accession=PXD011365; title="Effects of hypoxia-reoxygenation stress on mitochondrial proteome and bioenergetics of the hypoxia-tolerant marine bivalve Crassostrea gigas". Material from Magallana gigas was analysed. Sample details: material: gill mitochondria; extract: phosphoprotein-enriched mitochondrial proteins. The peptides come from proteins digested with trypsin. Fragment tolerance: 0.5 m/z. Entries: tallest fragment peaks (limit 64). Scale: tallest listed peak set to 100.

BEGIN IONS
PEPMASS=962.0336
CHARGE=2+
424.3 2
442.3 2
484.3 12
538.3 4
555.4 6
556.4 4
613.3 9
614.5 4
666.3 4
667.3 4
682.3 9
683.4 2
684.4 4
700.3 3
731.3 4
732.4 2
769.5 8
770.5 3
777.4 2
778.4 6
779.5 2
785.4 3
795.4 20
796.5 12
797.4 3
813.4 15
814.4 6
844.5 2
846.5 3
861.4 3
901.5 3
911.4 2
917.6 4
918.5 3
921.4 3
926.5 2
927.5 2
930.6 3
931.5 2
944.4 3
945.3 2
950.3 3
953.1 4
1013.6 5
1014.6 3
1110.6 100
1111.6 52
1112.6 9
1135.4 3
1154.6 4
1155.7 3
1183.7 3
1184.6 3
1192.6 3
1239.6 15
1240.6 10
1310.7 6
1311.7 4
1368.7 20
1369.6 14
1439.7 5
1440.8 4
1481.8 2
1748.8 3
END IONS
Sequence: LTINIEEPPFGVEPLVR
ID confidence: 0.99
Mods: none
Formula: C89H143N21O26
Theoretical neutral mass: 1922.0513 Da
Precursor mass error: +0.7 ppm
Intensity explained: 76%
Cleavages seen: 9 of 16
Observed mass: 1922.053 Da
Stretches of unproven order: L1-N4, P9-F10, G11-V12, P14-V16
Annotation: 1110.6 (y10); 1111.6 (y10 M+1); 795.4 (b7-H2O); 1368.7 (y12); 813.4 (b7); 1239.6 (y11); 1369.6 (y12 M+1); 484.3 (y4); 1240.6 (y11 M+1); 613.3 (y5); 769.5 (y7); 1310.7 (b12); 814.4 (b7 M+1); 555.4 (b5); 1439.7 (b13); 1013.6 (y9); 1311.7 (b12 M+1); 667.3 (b6-NH3); 614.5 (y5 M+1); 953.1 (prec-H2O²⁺); 666.3 (b6-H2O); 1440.8 (b13 M+1); 684.4 (b6); 1154.6 (b10); 538.3 (b5-NH3); 1155.7 (b10 M+1); 1748.8 (b16); 785.4 (a7); 1014.6 (y9 M+1); 770.5 (y7 M+1); 1481.8 (y13); 424.3 (b4-H2O); 442.3 (b4)